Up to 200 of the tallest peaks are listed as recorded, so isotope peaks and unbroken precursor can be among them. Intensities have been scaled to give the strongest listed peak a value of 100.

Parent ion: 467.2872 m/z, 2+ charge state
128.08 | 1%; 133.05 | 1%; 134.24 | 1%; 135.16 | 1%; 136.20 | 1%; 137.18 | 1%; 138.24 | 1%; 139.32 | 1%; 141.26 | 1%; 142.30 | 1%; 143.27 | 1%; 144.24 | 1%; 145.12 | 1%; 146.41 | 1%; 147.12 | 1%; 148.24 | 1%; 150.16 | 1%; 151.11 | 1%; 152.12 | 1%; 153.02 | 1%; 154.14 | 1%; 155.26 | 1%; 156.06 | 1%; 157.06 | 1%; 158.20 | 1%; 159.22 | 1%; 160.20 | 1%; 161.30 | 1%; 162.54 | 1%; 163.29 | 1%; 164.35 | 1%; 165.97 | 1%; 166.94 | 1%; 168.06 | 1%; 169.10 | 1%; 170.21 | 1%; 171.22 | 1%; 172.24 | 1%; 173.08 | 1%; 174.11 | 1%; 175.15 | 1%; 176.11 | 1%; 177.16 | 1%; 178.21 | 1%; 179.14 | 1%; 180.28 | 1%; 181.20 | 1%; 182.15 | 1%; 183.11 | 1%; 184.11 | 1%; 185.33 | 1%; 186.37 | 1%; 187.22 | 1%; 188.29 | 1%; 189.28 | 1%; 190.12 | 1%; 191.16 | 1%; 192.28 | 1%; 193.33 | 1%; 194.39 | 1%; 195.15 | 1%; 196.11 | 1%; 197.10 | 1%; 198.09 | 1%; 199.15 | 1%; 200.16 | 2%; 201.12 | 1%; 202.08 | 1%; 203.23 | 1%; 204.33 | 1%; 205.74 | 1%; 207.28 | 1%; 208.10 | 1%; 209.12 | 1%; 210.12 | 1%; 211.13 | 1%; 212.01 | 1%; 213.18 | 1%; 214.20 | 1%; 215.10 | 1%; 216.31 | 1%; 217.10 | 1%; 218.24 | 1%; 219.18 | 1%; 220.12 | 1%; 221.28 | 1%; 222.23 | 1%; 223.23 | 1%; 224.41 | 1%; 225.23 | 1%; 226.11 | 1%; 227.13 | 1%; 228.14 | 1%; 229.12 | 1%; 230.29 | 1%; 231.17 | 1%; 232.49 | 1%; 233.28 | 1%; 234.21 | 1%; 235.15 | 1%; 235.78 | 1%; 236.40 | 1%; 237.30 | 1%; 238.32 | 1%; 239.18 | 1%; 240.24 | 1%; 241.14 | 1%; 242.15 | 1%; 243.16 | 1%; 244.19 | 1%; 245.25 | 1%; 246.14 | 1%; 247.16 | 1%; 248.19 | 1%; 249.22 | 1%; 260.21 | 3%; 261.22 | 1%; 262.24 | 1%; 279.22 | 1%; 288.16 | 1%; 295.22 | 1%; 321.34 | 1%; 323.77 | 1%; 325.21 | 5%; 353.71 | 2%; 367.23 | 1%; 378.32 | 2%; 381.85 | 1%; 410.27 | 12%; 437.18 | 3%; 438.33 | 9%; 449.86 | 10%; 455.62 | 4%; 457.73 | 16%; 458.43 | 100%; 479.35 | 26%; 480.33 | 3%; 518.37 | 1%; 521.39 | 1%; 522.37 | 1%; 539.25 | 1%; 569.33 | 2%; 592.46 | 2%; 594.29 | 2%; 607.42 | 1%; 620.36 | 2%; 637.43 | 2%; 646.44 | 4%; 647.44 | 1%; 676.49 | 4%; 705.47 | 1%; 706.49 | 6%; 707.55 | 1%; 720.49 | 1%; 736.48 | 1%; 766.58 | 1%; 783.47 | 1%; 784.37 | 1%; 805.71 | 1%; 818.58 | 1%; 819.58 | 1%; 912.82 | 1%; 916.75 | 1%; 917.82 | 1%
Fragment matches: 325.21 b3-NH3, 437.18 b4-H2O, 438.33 b4-NH3, 458.43 p-H2O^2, 479.35 y4, 480.33 y4 M+1, 592.46 y5, 706.49 y6, 707.55 y6 M+1
Sequences that fit:
  QVNITVQK[Label:2H(4)] - 0.99
Modifications: a SILAC label on K8
Calculated mass: 932.5593 Da
Error: +0.6 ppm
Intensity explained: 59%
Bond coverage: 3 of 7
Protein: Very-long-chain (3R)-3-hydroxyacyl-CoA dehydratase 3 (HACD3, Q9P035)
Protein positions: 77-84
Species: Homo sapiens
Order taken from the database: Q1-V2, T5-K8

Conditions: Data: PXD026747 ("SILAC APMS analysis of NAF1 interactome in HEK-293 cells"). The sample was obtained from Homo sapiens. SILAC (light/medium/heavy) GFP-Trap IP, SDS-PAGE, ten gel slices, in-gel trypsin digestion, nanoLC on LTQ Orbitrap Elite, CID in ion trap. Sample conditions: strain: Flp-In T-REx 293; material: cells; time: 3 h induction. The proteins underwent trypsin digestion. Spectra from LTQ Orbitrap Elite. MS2 resolution: low (0.5 m/z tolerance).